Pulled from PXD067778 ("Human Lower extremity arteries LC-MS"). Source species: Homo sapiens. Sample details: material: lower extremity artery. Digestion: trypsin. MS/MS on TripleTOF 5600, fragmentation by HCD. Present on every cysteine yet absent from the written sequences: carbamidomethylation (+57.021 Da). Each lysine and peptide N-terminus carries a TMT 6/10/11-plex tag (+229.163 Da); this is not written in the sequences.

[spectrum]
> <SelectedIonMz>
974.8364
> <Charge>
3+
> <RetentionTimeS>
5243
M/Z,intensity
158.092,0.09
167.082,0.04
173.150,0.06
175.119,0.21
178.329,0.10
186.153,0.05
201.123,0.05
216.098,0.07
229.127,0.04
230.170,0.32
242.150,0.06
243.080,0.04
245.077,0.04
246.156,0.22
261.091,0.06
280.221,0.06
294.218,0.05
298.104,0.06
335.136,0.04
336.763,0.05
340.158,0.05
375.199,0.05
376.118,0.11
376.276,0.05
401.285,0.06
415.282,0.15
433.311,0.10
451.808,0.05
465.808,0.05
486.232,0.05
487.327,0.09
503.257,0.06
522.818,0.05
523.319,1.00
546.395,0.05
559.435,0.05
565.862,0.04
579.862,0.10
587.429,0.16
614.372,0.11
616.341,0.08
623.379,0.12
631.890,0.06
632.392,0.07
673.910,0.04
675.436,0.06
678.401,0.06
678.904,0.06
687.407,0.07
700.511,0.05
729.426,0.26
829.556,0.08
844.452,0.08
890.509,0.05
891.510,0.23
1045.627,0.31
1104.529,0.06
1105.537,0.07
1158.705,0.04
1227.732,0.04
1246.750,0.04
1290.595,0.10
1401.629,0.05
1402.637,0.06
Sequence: KLETDISQMQGEMEDILQEAR (near certain, 99%)
Mods: only the fixed ones; Elemental formula: C117[13C]8H210N30[15N]2O43S2; Precursor mass error: -0.2 ppm; Matched intensity: 75%; Backbone bonds with an ion: 17 of 20; Protein's organism: Homo sapiens
Labelled peaks: b(5)++ (523.319), cleaved tag (230.170), b(5) (1045.627), y(6) (729.426), y(2) (246.156), y(1) (175.119), b(1) (587.429), b(3)++ (415.282), b(7)++ (623.379), b(7)-H2O++ (614.372), internal MED (376.118), y(11) (1290.595), b(6)++ (579.862), y(1)-NH3 (158.092), y(5) (616.341), y(7) (844.452), b(3) (829.556), internal SQ (216.098), b(8)++ (687.407), y(9) M+1 (1105.537), y(9) (1104.529), internal LQ (242.150), internal EM (261.091), y(4) (503.257), b(8)-H2O++ M+1 (678.904), b(8)-H2O++ (678.401), y(12)-NH3 M+1 (1402.637), internal IS (201.123), b(4)++ (465.808), y(12)-NH3 (1401.629), a(1) (559.435), y(4)-NH3 (486.232), b(2) (700.511), b(1)++ (294.218), y(3) (375.199), b(7)-H2O (1227.732), b(6) (1158.705), internal ED (245.077), y(2)-NH3 (229.127), internal EM-H2O (243.080)